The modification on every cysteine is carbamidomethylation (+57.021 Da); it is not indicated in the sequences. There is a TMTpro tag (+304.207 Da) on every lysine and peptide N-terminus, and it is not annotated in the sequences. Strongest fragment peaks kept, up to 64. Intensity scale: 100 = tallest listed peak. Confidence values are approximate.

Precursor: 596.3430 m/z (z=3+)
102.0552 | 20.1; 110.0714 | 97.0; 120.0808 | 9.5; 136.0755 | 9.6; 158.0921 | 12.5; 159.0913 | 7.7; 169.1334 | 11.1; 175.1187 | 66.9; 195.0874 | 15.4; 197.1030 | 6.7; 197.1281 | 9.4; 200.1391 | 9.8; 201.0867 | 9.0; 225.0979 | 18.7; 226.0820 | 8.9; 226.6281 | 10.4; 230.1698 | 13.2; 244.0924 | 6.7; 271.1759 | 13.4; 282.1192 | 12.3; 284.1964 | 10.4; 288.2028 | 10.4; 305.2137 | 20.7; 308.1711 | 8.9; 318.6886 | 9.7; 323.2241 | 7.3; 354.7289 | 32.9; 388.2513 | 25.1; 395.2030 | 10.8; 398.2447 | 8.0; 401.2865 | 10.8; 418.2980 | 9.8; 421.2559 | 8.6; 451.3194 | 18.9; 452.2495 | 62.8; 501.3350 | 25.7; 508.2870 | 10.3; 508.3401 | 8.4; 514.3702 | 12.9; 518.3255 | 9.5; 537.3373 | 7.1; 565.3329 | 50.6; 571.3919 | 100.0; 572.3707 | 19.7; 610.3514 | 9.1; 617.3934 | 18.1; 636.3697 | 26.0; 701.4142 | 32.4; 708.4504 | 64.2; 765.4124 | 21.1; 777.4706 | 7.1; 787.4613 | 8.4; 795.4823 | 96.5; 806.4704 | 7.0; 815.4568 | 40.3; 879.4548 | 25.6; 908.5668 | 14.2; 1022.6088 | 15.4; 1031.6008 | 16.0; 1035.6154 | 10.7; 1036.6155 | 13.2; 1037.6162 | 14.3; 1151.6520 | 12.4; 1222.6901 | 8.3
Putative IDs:
- M(ox)LAENISHGLLLR (99%)
Modifications: oxidation on M1; Precursor mass error: -1.3 ppm; Share of listed intensity explained: 79%; Cleavages seen: 12 of 12; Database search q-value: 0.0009; Protein's organism: Homo sapiens; Neutral mass: 1786.007 Da; Cleavage: one end was not made by the enzyme; Order not shown by the fragments: none
Matched peaks:
| m/z | ion |
|---|---|
| 175.12 | y1 |
| 288.20 | y2 |
| 401.29 | y3 |
| 514.37 | y4 |
| 571.39 | y5 |
| 708.45 | y6 |
| 354.73 | y6²⁺ |
| 795.48 | y7 |
| 398.24 | y7²⁺ |
| 908.57 | y8 |
| 1022.61 | y9 |
| 1151.65 | y10 |
| 1222.69 | y11 |
| 452.25 | b1 |
| 565.33 | b2 |
| 636.37 | b3 |
| 765.41 | b4 |
| 879.45 | b5 |
| 158.09 | y1-NH3 |
| 271.18 | y2-NH3 |
| 777.47 | y7-H2O |
| 501.34 | b2-CH4SO |
| 572.37 | b3-CH4SO |
| 701.41 | b4-CH4SO |
| 815.46 | b5-CH4SO |
| 537.34 | a2 |
| 195.09 | HG internal |
| 197.10 | SH-CO internal |
| 201.09 | AE internal |
| 225.10 | SH internal |
| 226.08 | EN-H2O internal |
| 244.09 | EN internal |
| 282.12 | SHG internal |
| 284.20 | GLL internal |
| 308.17 | HGL internal |
| 395.20 | ISHG internal |
| 421.26 | HGLL internal |
| 102.06 | immonium E |
| 110.07 | immonium H |
| 305.21 | tag ion |

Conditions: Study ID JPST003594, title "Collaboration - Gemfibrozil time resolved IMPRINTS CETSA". In terms of species, the sample is from Homo sapiens. The sample: strain: PC3; fraction: 17. Peptides were produced with trypsin as the protease. Fragment spectra were generated by HCD and measured on Q Exactive.